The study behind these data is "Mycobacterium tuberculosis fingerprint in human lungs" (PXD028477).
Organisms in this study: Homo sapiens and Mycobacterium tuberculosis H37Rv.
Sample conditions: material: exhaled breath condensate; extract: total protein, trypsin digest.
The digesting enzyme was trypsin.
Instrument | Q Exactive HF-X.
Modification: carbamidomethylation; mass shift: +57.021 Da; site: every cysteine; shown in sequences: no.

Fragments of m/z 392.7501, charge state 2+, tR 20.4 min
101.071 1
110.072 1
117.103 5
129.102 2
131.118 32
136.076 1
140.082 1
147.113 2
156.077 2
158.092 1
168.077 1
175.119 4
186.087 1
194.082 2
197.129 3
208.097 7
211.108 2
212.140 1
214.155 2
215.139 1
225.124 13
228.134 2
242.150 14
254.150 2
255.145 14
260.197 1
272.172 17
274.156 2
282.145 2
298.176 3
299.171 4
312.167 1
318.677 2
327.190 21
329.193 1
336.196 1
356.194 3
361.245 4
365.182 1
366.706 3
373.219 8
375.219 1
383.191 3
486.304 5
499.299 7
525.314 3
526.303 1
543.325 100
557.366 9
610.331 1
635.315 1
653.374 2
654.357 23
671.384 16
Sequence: VQPVTLK
Probability: 90%
Formula: C36H65N9O10
Precursor mass error: +0.3 ppm
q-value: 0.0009
Protein match: Putative fatty-acid--CoA ligase fadD25 (fadD25, P9WQ45)
Protein positions: 307-313
Order not shown by the fragments: V1-Q2, P3-V4
Fragment ions: 101.071 = imm. Q | 129.102 = y1-H2O | 147.113 = y1 | 211.108 = b2-NH3 | 228.134 = b2 | 260.197 = y2 | 361.245 = y3 | 557.366 = y5